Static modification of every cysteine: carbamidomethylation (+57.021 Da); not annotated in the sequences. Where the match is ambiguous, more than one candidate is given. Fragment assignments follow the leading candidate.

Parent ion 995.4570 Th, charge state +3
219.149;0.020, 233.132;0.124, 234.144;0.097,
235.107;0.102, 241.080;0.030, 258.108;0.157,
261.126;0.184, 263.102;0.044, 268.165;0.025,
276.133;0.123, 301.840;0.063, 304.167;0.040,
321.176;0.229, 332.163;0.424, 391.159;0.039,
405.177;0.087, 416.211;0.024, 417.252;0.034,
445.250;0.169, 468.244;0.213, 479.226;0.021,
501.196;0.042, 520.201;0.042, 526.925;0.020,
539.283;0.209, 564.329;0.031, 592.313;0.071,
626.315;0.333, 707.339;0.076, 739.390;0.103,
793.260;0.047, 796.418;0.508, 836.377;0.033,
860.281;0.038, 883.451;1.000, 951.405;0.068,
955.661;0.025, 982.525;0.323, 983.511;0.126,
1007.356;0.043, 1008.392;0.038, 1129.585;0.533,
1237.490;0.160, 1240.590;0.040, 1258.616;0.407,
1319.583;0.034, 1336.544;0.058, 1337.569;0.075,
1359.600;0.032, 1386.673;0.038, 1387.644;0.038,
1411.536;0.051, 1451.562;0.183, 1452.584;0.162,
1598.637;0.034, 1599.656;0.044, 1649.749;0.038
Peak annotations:
* 883.451 = y9
* 1129.585 = y11
* 796.418 = y8
* 332.163 = b3
* 1258.616 = y12
* 626.315 = y6
* 982.525 = y10
* 321.176 = y3
* 468.244 = y4
* 539.283 = y5
* 261.126 = b2
* 445.250 = b4
* 1237.490 = b12
* 258.108 = internal QE
* 233.132 = a2
* 276.133 = internal FQ
* 739.390 = y7
* 235.107 = internal FS
* 234.144 = y2
* 405.177 = internal FQE
* 707.339 = b6
* 592.313 = b5
* 951.405 = b8
* 263.102 = internal FD
* 520.201 = internal DFQE
* 304.167 = a3
* 391.159 = internal DFQ
* 1386.673 = y13
* 417.252 = a4
* 1598.637 = b15
* 836.377 = b7
* 268.165 = b3-CH4SO
Proposed peptide: M[Oxidation]IAIFDEDGGGDVDFQEFVSGLSAFSSK
Confidence in the match: 99%
PTMs: oxidation on M1
Chemical formula: C132H194N30O47S
Precursor error: +2.0 ppm
Precursor neutral mass: 2983.349 Da
Stretches of unproven order: M1-I2, G9-D12, V13-F15, S27-K28

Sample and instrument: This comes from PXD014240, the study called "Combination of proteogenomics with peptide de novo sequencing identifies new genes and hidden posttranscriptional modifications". Source organism: Sordaria macrospora. Recorded for this sample: strain: R19027 (wild type); genotype: wild type; genome: PRJNA391581; material: mycelium; time: 7 days; medium: BMM liquid medium; method: trypsin digestion, pH 8. The peptides come from proteins digested with trypsin.